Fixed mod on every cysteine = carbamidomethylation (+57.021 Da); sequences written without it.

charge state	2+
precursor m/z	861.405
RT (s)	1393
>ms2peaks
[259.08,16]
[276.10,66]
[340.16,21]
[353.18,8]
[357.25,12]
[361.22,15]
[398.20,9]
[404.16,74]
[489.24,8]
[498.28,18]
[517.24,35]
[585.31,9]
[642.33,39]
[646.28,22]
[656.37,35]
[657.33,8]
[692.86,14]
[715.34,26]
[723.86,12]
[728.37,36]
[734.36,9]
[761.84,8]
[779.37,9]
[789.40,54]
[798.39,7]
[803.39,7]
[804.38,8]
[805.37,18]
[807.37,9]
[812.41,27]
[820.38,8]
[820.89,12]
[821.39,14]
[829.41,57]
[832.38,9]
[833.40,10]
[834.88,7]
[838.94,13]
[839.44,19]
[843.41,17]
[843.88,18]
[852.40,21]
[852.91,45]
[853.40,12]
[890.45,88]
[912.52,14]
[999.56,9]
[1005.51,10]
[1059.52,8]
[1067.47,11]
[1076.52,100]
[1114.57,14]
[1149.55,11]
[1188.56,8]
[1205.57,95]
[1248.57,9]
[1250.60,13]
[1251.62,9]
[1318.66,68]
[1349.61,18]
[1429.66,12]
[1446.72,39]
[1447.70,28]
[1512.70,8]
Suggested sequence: M[+15.9949]QQLEWTFGSHSVR
Estimated confidence: 99%
Alternatives: none found
Modified residues: oxidation on M1
Monoisotopic mass: 1720.7991 Da
Intensity explained: 61%
Bonds covered: 10 of 13
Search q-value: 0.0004
Protein: STAS/SEC14 domain-containing protein (HNV28_30785, A0A7Y4INQ7)
Location: 14-27
Termini: one end was not made by the enzyme
Ions assigned:
m/z 361.22: y3
m/z 498.28: y4
m/z 585.31: y5
m/z 642.33: y6
m/z 789.40: y7
m/z 890.45: y8
m/z 1076.52: y9
m/z 1205.57: y10
m/z 1318.66: y11
m/z 1446.72: y12
m/z 723.86: y12 2+
m/z 276.10: b2
m/z 404.16: b3
m/z 517.24: b4
m/z 646.28: b5
m/z 832.38: b6
m/z 1429.66: y12-NH3
m/z 715.34: y12-NH3 2+
m/z 779.37: y13-NH3 2+
m/z 259.08: b2-NH3
m/z 340.16: b3-CH4SO
m/z 829.41: prec-CH4SO 2+
m/z 852.40: prec-H2O 2+

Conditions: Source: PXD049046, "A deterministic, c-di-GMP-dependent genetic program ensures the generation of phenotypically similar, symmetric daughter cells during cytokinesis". The sample originates from Myxococcus xanthus. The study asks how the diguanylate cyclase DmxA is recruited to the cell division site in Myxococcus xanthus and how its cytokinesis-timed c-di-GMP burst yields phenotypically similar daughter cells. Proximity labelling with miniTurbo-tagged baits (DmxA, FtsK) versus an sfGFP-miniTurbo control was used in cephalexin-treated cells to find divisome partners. Cells with biotin 100 µM and cephalexin 35 µg/ml for 4 h; RIPA lysis, streptavidin bead enrichment, on-bead trypsin digest, C18 desalting; nanoLC C18 40 min gradient, Orbitrap Exploris 480, data-dependent acquisition. Recorded for this sample: material: cells; treatment: biotin 100 µM and cephalexin 35 µg/ml; time: 4 h; medium: 1% CTT liquid medium; extract: streptavidin enrichment of biotinylated proteins, on-bead tryptic digest. Digestion was done with trypsin. MS/MS on Orbitrap Exploris 480, fragmentation by HCD.